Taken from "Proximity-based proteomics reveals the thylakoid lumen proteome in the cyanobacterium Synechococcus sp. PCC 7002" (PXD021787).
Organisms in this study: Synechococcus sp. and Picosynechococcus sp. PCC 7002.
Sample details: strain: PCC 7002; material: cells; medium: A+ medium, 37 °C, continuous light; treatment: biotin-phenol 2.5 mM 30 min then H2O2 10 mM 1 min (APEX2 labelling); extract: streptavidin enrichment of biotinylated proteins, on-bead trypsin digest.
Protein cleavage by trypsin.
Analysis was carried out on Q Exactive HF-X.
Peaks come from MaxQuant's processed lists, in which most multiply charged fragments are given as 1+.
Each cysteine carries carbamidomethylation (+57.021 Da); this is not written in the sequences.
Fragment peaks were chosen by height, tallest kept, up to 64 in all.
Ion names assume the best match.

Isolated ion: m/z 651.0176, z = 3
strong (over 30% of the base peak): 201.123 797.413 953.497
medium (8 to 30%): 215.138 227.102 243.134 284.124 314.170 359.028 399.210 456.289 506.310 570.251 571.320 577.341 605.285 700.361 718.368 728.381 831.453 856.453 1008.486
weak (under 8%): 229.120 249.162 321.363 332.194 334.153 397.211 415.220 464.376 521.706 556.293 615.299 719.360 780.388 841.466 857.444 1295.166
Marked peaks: 215.138 is internal-EI-CO, 227.102 is internal-PE, 243.134 is internal-EI, 284.124 is b3-H2O, 314.170 is internal-IEA, 397.211 is b4-H2O, 399.210 is y7^2, 415.220 is b4, 456.289 is y4, 571.320 is y5, 700.361 is y6, 728.381 is b7, 780.388 is y7-NH3, 797.413 is y7, 841.466 is b8
Sequence: ATEIIEAIEALPEDAPLR
Confidence: strong
Other candidates: none close
Modifications: none
Elemental formula: C86H143N21O30
Calculated mass: 1950.0310 Da
Error: -0.0 ppm
Intensity explained: 51%
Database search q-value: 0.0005
Protein match: Polyribonucleotide nucleotidyltransferase (pnp, B1XJU0)
Location: 275-292
Precursor neutral mass: 1950.031 Da